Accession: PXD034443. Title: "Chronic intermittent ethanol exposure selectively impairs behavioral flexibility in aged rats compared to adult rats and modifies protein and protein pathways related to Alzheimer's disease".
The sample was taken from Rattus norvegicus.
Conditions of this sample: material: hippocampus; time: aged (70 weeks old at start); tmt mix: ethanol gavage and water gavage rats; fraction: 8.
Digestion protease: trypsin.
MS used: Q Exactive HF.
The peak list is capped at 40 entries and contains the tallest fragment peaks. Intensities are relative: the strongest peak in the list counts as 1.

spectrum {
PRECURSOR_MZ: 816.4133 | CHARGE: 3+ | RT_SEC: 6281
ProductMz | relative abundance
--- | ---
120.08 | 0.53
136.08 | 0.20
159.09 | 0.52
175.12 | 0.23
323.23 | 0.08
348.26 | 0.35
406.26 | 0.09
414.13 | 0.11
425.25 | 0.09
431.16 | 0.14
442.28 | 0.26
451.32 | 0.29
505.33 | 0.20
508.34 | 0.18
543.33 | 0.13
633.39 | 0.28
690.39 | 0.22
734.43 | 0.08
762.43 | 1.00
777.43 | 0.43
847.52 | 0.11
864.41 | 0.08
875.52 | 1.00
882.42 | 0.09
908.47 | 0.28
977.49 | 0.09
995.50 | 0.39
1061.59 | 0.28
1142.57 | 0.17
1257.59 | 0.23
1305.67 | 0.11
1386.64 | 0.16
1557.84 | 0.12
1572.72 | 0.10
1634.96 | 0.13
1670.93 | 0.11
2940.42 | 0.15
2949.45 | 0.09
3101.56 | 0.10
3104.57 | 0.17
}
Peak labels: {"175.12": "y1", "442.28": "y4", "543.33": "y5", "690.39": "y6", "777.43": "y7", "908.47": "y8", "995.50": "y9", "1142.57": "y10", "1257.59": "y11", "1386.64": "y12", "1572.72": "y13", "406.26": "b1", "505.33": "b2", "633.39": "b3", "762.43": "b4", "875.52": "b5", "1061.59": "b6", "1305.67": "b8", "425.25": "y4-NH3", "977.49": "y9-H2O", "734.43": "a4", "847.52": "a5", "431.16": "internal WED", "120.08": "imm F", "159.09": "imm W"}
Top candidate: [+304.2071]-TVQEIWEDFSMSFTPAVR
Certainty: 99%
Other possibilities: nothing close
Molecular formula: C105[13C]7H168N24[15N]2O33S; Theoretical neutral mass: 2446.2163 Da; Mass error: +0.7 ppm; Protein match: Nuclear receptor subfamily 1 group D member 1 (Nr1d1, Q63503); Order not shown by the fragments: P15-V17